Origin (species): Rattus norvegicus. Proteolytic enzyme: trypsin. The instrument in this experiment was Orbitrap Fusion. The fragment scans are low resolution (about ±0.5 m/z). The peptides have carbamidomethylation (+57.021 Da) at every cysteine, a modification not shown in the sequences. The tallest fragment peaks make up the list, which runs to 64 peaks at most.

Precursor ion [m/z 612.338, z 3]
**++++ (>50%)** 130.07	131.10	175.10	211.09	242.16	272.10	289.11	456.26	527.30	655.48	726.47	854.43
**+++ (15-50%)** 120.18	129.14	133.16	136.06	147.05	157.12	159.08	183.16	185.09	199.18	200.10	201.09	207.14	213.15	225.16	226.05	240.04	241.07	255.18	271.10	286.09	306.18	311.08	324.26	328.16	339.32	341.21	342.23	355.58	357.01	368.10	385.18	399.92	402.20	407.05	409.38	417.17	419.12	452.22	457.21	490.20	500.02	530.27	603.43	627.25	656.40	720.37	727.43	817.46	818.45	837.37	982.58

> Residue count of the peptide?
Peptide length = 16 residues.

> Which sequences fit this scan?
LQCQPLLQQAQAAIPR
Estimated confidence: 99%

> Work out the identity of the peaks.
157.12 is y1-H2O | 175.10 is y1 | 242.16 is b2 | 272.10 is y2 | 385.18 is y3 | 402.20 is b3 | 456.26 is y4 | 457.21 is y4 iso1 | 527.30 is y5 | 530.27 is b4 | 627.25 is b5 | 726.47 is y7 | 727.43 is y7 iso1 | 854.43 is y8 | 982.58 is y9

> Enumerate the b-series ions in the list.
b2, b3, b4 and b5.

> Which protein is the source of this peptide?
Signal-induced proliferation-associated 1-like protein 2 (Sipa1l2, Q5JCS6), residues 1091 to 1106.

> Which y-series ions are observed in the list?
y1, y2, y3, y4, y5, y7, y8 and y9.

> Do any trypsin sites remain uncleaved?
Missed sites: 0.